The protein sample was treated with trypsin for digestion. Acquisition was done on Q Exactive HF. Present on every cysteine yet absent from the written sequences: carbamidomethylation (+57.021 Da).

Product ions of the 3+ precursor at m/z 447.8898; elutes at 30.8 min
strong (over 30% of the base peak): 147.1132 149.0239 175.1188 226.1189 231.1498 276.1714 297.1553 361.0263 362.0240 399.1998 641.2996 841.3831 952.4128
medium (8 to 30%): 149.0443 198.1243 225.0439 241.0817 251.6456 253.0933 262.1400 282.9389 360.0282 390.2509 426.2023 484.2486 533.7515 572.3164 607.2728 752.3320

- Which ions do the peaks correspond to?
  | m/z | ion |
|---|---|
| 147.1132 | y1 |
| 262.1400 | y2 |
| 399.1998 | y3 |
| 641.2996 | y5 |
| 841.3831 | y7 |
| 533.7515 | y9^2 |
| 276.1714 | b2 |
| 572.3164 | b5 |
| 752.3320 | y6-H2O |
| 952.4128 | y8-NH3 |
| 198.1243 | internal PQ-CO |
| 226.1189 | internal PQ |
| 253.0933 | internal HD |
| 297.1553 | internal PQA |
| 426.2023 | internal PQAE |

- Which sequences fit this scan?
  {"KFPQAENQHDK": "99%"}

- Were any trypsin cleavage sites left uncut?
  Yes: after K1 (1 in all).

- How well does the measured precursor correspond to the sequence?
  Since the calculated m/z is 447.8897, the error works out to +0.2 ppm.

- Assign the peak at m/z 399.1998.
  At m/z 399.1998: y3, corresponding to the last 3 residues (HDK), charge 1+.